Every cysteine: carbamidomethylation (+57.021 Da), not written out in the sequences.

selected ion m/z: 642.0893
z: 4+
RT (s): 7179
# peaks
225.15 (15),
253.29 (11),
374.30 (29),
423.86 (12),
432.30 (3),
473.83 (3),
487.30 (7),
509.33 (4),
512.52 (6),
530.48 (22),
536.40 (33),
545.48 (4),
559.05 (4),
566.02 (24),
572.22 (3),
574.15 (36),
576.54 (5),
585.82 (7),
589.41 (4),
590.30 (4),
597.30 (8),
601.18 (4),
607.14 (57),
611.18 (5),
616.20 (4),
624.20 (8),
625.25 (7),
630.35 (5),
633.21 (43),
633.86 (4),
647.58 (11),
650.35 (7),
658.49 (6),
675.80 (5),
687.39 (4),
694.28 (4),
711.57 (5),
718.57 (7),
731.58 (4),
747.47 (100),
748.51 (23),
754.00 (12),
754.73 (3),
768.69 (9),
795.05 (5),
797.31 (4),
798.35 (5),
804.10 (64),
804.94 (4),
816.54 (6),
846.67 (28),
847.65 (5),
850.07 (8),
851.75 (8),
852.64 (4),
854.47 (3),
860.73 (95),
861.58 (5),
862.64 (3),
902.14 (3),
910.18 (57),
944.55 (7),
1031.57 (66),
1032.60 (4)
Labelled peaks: 374.30 is y(3), 423.86 is y(7)^2, 487.30 is y(4), 530.48 is b(9)^2, 536.40 is b(15)^3, 566.02 is b(10)^2, 574.15 is b(16)^3, 607.14 is b(17)^3, 647.58 is b(11)^2, 650.35 is y(5), 711.57 is b(13)^2, 718.57 is y(13)^2, 747.47 is y(6), 748.51 is y(6) 13C, 754.00 is y(14)^2, 768.69 is b(14)^2, 804.10 is b(15)^2, 846.67 is y(7), 847.65 is y(7) 13C, 860.73 is b(16)^2, 910.18 is b(17)^2
Leading candidate: EVHHVACLLAYGANAIVPYLAQR
Confidence in the match: 99%
Modified residues: only the fixed ones; Formula: C116H181N33O31S; Theoretical neutral mass: 2564.3322 Da; Backbone bonds with an ion: 11 of 22; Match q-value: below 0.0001; Organism: Staphylococcus aureus; Measured neutral mass: 2564.328 Da; Stretches of unproven order: E1-L9, G12-A13, A21-R23

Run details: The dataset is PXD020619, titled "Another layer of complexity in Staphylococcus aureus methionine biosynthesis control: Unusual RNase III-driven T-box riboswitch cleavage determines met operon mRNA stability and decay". The sample originates from Staphylococcus aureus subsp. aureus str. Newman. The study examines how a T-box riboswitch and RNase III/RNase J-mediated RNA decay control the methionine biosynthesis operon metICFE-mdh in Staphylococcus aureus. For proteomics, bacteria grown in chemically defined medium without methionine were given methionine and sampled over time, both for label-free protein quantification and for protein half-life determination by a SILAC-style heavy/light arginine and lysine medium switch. Sample details: strain: Newman; material: cells; medium: chemically defined medium without methionine; treatment: methionine addition after methionine deprivation; dose: 10 mM methionine; time: 240 min after methionine addition; method: Orbitrap Elite, label-free. Cleavage enzyme: trypsin. Fragmentation used: CID. Fragment m/z values are accurate only to about 0.5.